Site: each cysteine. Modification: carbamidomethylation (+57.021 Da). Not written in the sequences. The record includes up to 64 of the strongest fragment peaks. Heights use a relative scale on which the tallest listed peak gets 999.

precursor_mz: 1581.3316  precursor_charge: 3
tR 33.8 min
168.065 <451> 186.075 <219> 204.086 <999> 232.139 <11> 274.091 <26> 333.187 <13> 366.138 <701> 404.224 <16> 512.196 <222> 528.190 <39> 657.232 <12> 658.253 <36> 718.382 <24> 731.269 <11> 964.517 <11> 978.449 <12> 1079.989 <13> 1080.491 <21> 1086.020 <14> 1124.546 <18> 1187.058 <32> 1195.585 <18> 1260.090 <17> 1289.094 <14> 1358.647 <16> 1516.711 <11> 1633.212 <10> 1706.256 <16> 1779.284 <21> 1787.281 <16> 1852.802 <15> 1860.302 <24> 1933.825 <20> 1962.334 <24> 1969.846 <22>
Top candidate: ITPNNNGTYACFVSNLATGR with an N-glycan of about 2571 Da, composition not settled, taking the precursor as the M+1 isotope peak
Assignment confidence: good
Also possible: -
Observed mass: 4740.973 Da
Peak identities: 204.09 HexNAc, 366.14 HexHexNAc, 168.07 HexNAc-2H2O, 512.20 HexHexNAcFuc, 186.08 HexNAc-H2O, 528.19 Hex2HexNAc, 1187.06 Y1++, 274.09 NeuAc-H2O, 718.38 y7, 1195.59 y11, 1124.55 y10, 1260.09 Y1+Fuc++, 404.22 y4, 1358.65 y12, 333.19 y3, 657.23 HexHexNAcNeuAc, 978.45 y18++, 1516.71 y14, 964.52 y9, 232.14 y2

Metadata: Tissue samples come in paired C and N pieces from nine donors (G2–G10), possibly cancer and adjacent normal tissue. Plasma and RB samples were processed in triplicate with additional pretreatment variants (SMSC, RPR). The peptides result from digestion with trypsin. Precursors were fragmented using HCD.